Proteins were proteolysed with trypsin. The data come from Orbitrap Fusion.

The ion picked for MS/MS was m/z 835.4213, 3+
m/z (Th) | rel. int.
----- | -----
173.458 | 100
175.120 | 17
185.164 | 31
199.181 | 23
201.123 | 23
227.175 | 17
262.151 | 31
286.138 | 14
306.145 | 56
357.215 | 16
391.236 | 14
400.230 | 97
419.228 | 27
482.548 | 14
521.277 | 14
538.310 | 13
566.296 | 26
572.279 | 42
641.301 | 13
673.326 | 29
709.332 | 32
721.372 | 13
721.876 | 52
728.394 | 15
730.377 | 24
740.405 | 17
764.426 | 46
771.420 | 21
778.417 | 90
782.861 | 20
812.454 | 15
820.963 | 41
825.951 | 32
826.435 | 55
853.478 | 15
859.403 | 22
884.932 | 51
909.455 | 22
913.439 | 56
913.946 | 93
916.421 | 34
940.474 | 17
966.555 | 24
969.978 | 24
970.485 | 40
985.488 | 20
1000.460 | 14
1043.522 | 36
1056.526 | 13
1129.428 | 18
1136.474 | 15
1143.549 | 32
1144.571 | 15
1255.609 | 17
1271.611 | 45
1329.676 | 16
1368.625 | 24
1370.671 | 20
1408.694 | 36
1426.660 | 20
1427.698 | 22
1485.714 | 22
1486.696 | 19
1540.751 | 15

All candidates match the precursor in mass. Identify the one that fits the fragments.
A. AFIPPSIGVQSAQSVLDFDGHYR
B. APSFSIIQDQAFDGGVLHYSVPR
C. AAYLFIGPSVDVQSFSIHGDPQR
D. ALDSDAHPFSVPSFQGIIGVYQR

AAYLFIGPSVDVQSFSIHGDPQR, labeled C. Matched b and y ions per candidate: 2 for A, 1 for B, 17 for C and 2 for D.

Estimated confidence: 99%
Assignments:
175.120 → y_1
306.145 → b_3
391.236 → a_4
400.230 → y_3
419.228 → b_4
538.310 → a_5
566.296 → b_5
572.279 → y_5
709.332 → y_6
884.932 → y_16++
909.455 → y_8
913.439 → y_17++
913.946 → y_17++ isotope
969.978 → y_18++
970.485 → y_18++ isotope
1043.522 → y_19++
1056.526 → y_9
1143.549 → y_10
1144.571 → y_10 isotope
1271.611 → y_11
1370.671 → y_12
1485.714 → y_13
1486.696 → y_13 isotope